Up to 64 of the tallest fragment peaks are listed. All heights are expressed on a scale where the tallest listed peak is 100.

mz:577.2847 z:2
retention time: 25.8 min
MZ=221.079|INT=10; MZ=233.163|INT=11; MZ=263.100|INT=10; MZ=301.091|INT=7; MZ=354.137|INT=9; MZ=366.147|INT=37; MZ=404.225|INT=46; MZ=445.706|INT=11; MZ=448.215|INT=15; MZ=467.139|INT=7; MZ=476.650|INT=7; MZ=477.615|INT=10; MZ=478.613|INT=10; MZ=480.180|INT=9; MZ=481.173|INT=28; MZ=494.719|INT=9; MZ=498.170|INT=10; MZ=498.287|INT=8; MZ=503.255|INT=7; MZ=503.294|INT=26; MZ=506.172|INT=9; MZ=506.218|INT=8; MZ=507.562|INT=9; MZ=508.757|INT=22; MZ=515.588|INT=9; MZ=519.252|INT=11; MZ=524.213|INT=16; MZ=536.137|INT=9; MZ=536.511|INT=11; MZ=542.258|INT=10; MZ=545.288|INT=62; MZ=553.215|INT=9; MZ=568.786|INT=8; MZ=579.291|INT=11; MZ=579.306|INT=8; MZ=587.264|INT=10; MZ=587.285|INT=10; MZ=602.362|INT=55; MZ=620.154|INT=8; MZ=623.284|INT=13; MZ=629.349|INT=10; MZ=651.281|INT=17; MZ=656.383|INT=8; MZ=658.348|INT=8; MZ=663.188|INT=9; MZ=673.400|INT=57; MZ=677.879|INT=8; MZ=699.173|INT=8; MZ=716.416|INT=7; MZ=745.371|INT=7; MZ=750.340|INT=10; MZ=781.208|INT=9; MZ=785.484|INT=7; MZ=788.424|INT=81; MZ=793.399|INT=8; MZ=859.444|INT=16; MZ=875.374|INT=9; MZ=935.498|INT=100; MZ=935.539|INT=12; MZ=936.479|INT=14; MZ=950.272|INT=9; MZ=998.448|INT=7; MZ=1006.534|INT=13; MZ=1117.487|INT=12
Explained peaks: y8 at 935.498, y7 at 788.424, parent-CH4SO^2 at 545.288, y6 at 673.400, y5 at 602.362, y3 at 404.225, b3 at 366.147, b4 at 481.173, y4 at 503.294, b6 at 651.281, y9 at 1006.534, a6 at 623.284, b6-CH4SO at 587.285, b7 at 750.340, FD internal at 263.100
Top hit: M(ox)AFDAVVTQR 99%
Modifications: oxidation on M1; Monoisotopic mass: 1152.5597 Da; Protein: 3-ketoacyl-CoA thiolase (CCNA_00075, A0A0H3C565); Protein positions: 230-239; Taxon: Caulobacter vibrioides; Neutral mass: 1152.555 Da; Termini: one end was not made by the enzyme

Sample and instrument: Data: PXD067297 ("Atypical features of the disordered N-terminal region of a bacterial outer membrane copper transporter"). Sample species: Caulobacter vibrioides NA1000. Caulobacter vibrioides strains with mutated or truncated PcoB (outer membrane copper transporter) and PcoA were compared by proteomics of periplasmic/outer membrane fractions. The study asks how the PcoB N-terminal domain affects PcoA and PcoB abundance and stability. The sample: strain: NA1000; medium: PYE. The proteins underwent trypsin digestion. MS used: timsTOF Pro.